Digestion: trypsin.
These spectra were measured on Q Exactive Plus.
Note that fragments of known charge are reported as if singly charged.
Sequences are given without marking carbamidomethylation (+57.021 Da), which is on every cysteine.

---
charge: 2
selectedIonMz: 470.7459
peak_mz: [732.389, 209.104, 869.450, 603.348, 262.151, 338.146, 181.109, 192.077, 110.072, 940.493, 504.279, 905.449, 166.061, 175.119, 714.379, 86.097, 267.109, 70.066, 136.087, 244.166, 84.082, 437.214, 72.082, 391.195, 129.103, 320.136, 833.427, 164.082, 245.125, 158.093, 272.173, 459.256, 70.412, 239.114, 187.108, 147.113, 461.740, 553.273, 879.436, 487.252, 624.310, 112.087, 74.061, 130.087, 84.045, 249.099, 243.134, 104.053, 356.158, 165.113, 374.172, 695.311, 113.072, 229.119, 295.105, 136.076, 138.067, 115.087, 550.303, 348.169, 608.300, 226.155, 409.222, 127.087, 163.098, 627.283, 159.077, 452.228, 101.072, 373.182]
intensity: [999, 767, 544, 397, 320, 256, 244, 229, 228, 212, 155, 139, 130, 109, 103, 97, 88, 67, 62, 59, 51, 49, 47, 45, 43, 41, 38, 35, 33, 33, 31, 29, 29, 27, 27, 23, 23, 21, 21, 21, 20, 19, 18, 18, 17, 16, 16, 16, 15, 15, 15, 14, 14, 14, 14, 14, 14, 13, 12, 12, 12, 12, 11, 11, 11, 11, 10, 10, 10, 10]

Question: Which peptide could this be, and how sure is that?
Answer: AHEVLESR
Conf.: near certain, 99%
Competing matches: none

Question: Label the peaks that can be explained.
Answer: 732.39: y6+, 209.10: b2+, 869.45: y7+, 603.35: y5+, 262.15: y2+, 338.15: b3+, 181.11: a2+, 110.07: immonium H, 940.49: prec+, 504.28: y4+, 175.12: y1+, 714.38: y6-H2O+, 86.10: immonium L/I, 267.11: internal-HE, 437.21: b4+, 72.08: immonium V, 391.20: y3+, 320.14: b3-H2O+, 245.13: y2-NH3+, 158.09: y1-NH3+, 239.11: internal-HE-CO, 461.74: prec-H2O++, 487.25: y4-NH3+, 112.09: immonium R-NH3, 84.05: immonium E-H2O, 249.10: internal-HE-H2O, 243.13: internal-LE, 229.12: internal-EV, 550.30: b5+, 409.22: a4+, 373.18: y3-H2O+

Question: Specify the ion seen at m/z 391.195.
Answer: Ion y3+ is the peak at m/z 391.195: the last 3 residues (ESR), charge 1+.

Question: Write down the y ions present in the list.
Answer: y1, y2, y3, y4, y5, y6 and y7.